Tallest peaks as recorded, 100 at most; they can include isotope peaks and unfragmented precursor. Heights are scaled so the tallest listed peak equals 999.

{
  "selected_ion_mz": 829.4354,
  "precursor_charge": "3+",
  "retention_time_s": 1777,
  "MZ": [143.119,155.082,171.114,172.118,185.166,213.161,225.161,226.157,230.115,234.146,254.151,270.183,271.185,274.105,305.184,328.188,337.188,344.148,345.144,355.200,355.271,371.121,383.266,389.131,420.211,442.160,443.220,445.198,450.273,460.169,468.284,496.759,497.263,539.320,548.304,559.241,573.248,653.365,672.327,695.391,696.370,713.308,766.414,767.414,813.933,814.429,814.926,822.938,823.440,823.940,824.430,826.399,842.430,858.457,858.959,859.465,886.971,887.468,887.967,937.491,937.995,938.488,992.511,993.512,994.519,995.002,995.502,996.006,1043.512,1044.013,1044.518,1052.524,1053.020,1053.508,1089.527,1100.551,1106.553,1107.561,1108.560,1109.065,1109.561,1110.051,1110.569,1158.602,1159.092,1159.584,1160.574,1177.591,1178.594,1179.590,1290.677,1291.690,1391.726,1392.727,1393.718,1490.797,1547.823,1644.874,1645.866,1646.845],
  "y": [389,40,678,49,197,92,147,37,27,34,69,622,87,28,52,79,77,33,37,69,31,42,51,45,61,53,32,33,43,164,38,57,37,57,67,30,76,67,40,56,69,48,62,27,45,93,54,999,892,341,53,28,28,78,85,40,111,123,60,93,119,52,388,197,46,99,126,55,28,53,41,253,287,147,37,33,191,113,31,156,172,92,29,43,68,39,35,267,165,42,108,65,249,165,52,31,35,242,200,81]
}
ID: AVVIDDTGAPGVTIANPEAFKDASK (confidence 99%)
Chemical formula: C109H176N28O38
Calculated monoisotopic mass: 2485.2700 Da
Precursor mass error: +5.8 ppm
Neutral mass: 2485.284 Da
Fragment assignments:
* 143.12 = a2
* 155.08 = int(PG)
* 171.11 = b2
* 172.12 = b2 isotope
* 185.17 = int(VI-CO)
* 213.16 = int(VI)
* 230.12 = int(TGA)
* 234.15 = y2
* 254.15 = int(PGV)
* 270.18 = b3
* 271.19 = b3 isotope
* 274.11 = int(DTG)
* 305.18 = y3
* 328.19 = int(VID)
* 344.15 = int(IDD)
* 345.14 = int(DTGA)
* 355.20 = int(PGVT)
* 355.27 = a4
* 383.27 = b4
* 389.13 = int(DDTG)
* 420.21 = y4
* 443.22 = int(VIDD)
* 445.20 = int(IDDT)
* 468.28 = int(PGVTI)
* 496.76 = y9++
* 497.26 = y9++ isotope
* 539.32 = int(PGVTIA)
* 548.30 = y5
* 696.37 = y13++
* 766.41 = y7
* 767.41 = y7 isotope
* 813.93 = y16-H2O++
* 814.43 = y16-NH3++
* 814.93 = y16-NH3++ isotope
* 822.94 = y16++
* 823.44 = y16++ isotope
* 823.94 = y16++ 2nd isotope
* 842.43 = b9
* 858.46 = y17++
* 858.96 = y17++ isotope
* 859.47 = y17++ 2nd isotope
* 886.97 = y18++
* 887.47 = y18++ isotope
* 887.97 = y18++ 2nd isotope
* 937.49 = y19++
* 938.00 = y19++ isotope
* 992.51 = y9
* 993.51 = y9 isotope
* 994.52 = y9 2nd isotope
* 995.00 = y20++
* 995.50 = y20++ isotope
* 996.01 = y20++ 2nd isotope
* 1043.51 = y21-H2O++
* 1044.01 = y21-NH3++
* 1044.52 = y21-NH3++ isotope
* 1052.52 = y21++
* 1053.02 = y21++ isotope
* 1089.53 = y10-NH3
* 1106.55 = y10
* 1107.56 = y10 isotope
* 1108.56 = y10 2nd isotope
* 1109.07 = y22++
* 1109.56 = y22++ isotope
* 1158.60 = y23++
* 1177.59 = y11
* 1178.59 = y11 isotope
* 1179.59 = y11 2nd isotope
* 1290.68 = y12
* 1291.69 = y12 isotope
* 1391.73 = y13
* 1392.73 = y13 isotope
* 1490.80 = y14
* 1547.82 = y15
* 1644.87 = y16
* 1645.87 = y16 isotope

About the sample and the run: Conditions of this sample: material: cells; genotype: wild type; treatment: electron donor: methanol; dose: 20 mM; medium: sulfate basal medium with cobalt and vitamin B12; time: mid-exponential phase. The proteins underwent trypsin digestion. Mass spectrometer: Orbitrap Exploris 480. Fragmentation method: HCD.